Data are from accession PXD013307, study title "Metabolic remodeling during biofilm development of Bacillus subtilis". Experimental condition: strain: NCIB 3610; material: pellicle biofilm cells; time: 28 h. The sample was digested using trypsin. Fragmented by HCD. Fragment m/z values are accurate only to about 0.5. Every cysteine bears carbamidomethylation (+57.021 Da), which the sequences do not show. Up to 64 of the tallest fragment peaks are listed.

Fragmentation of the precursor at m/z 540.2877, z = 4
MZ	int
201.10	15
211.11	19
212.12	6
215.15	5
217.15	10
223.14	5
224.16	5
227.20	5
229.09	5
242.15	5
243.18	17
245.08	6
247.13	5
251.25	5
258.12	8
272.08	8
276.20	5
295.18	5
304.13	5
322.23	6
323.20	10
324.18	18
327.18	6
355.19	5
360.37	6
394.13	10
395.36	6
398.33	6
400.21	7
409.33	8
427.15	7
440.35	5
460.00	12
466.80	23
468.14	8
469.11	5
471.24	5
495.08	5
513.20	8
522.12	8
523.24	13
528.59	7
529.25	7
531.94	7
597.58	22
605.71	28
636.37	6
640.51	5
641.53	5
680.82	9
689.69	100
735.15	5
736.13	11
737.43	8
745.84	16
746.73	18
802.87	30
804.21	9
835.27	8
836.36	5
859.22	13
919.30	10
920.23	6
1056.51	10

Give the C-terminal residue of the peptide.
R, arginine.

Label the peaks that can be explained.
y2+	272.08
y3+	400.21
y4+	513.20
y6+	804.21
y7+	919.30
y8+	1056.51
y9++	597.58
y11++	689.69
y12++	745.84
y13++	802.87
y14++	859.22
b2+	201.10
b3+	258.12
b4-H2O+	327.18
y11+++ or y7++	460.00
y7+ isotope	920.23

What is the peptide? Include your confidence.
TVGSPLLLPSHHDCMIKPR (confidence 99%)

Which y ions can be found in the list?
y2, y3, y4, y6, y7, y8, y9, y11, y12, y13 and y14.

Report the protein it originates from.
NAD kinase 1 (ppnKA, O31612), residues 194 to 212.